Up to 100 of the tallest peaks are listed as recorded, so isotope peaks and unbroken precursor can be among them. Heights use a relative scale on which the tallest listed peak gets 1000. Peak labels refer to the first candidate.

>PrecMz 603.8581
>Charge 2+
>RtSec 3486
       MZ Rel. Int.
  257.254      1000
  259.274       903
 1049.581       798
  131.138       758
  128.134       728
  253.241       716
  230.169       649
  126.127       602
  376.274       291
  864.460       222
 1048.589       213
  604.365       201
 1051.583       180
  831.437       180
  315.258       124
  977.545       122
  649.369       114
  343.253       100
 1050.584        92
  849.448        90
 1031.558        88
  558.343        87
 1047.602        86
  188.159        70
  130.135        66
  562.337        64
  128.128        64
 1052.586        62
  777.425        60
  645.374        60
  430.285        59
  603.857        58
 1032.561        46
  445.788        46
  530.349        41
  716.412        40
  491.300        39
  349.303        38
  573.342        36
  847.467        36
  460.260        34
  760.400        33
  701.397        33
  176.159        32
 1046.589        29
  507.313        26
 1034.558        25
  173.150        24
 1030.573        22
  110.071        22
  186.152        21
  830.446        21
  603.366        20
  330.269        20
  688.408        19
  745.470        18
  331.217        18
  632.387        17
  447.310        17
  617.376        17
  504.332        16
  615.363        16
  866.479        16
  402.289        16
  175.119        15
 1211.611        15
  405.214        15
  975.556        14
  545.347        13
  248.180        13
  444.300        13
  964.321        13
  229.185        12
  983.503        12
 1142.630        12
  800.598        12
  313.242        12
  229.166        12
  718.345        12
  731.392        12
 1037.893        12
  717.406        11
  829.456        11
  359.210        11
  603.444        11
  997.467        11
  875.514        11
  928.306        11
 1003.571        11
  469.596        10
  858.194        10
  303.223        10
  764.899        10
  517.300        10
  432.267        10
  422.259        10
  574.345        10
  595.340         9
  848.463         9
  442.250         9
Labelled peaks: 376.27 [y1]; 491.30 [y2]; 562.34 [y3]; 649.37 [y4]; 777.43 [y5]; 864.46 [y6]; 343.25 [b1]; 430.29 [b2]; 558.34 [b3]; 645.37 [b4]; 716.41 [b5]; 831.44 [b6]; 760.40 [y5-NH3]; 315.26 [a1]; 402.29 [a2]; 530.35 [a3]; 617.38 [a4]; 595.34 [precursor-NH3++]; 603.86 [precursor++]; 230.17 [tag ion]; 126.13 [reporter ion]; 128.13 [reporter ion]; 128.13 [reporter ion]; 130.14 [reporter ion]; 131.14 [reporter ion]
Best candidate: [TMT6plex]-LSQSADK[TMT6plex]
Confidence in the match: 99%
Alternatives: none in contention
PTMs: a TMT 6/10/11-plex tag on the N-terminus and a TMT 6/10/11-plex tag on K7
Chemical formula: C46[13C]8H93N11[15N]2O17
Share of listed intensity explained: 44%
Backbone bonds with an ion: 6 of 6
From protein: Isoleucine--tRNA ligase, cytoplasmic (MGAL_10B019699, A0A8B6DZ60)

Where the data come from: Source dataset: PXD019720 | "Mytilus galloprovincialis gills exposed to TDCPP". The sample was taken from Mytilus galloprovincialis. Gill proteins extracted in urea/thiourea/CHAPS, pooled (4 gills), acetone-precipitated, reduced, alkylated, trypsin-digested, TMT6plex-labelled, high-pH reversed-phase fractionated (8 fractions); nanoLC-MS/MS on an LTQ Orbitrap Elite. The sample: run type: fraction series; material: gills; mixed conditions: control, solvent control (acetone) and TDCPP 10 µg/L at 7 and 28 days; extract: high pH reversed-phase peptide fraction; fraction: fraction 4. The enzyme used for digestion was trypsin. The experiment used LTQ Orbitrap Elite as its mass spectrometer.